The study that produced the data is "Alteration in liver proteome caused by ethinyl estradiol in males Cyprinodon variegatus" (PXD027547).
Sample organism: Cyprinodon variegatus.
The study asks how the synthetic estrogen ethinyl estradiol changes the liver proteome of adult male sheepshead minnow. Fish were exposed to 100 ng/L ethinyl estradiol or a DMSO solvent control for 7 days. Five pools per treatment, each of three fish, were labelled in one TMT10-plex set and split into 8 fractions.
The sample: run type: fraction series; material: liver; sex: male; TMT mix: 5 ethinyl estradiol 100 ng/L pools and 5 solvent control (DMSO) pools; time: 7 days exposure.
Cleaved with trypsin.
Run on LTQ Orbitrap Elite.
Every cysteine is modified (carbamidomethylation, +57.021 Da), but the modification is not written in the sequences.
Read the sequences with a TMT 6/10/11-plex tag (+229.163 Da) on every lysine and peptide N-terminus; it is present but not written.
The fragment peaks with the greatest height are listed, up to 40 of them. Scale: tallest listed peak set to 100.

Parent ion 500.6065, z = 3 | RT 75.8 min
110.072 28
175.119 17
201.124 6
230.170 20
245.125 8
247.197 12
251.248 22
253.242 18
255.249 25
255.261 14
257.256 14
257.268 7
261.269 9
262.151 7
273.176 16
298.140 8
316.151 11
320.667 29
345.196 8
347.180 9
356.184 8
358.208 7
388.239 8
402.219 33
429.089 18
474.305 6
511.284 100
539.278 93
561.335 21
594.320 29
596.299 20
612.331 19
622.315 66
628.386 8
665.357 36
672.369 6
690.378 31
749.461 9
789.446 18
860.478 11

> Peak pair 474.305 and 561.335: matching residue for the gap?
That is a gap of 87.030, so it matches serine (S) (residue mass 87.032).

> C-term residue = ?
Arginine (R).

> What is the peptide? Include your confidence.
DGHTAVESVLSR (firm)

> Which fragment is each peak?
175.12 (y1 +R) | 262.15 (y2 +S) | 474.31 (y4 +VL) | 561.34 (y5 +S) | 690.38 (y6 +E) | 789.45 (y7 +V) | 860.48 (y8 +A) | 345.20 (b1 +D) | 402.22 (b2 +G) | 539.28 (b3 +H) | 320.67 (b4^2+ +T) | 356.18 (b5^2+ +A) | 245.13 (y2-NH3) | 358.21 (y3-NH3) | 672.37 (y6-H2O) | 622.32 (b4-H2O) | 347.18 (b5-H2O^2+) | 511.28 (a3) | 201.12 (internal LS) | 298.14 (internal VES-H2O) | 316.15 (internal VES) | 110.07 (Imm-H) | 230.17 (cleaved tag)

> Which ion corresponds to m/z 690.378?
m/z 690.378: y6, the last 6 residues (ESVLSR), charge 1+.

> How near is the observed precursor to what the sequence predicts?
The theoretical m/z is 500.6054, which gives an error of +2.3 ppm.

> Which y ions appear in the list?
y1, y2, y4, y5, y6, y7 and y8.

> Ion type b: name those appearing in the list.
b1, b2, b3, b4 and b5.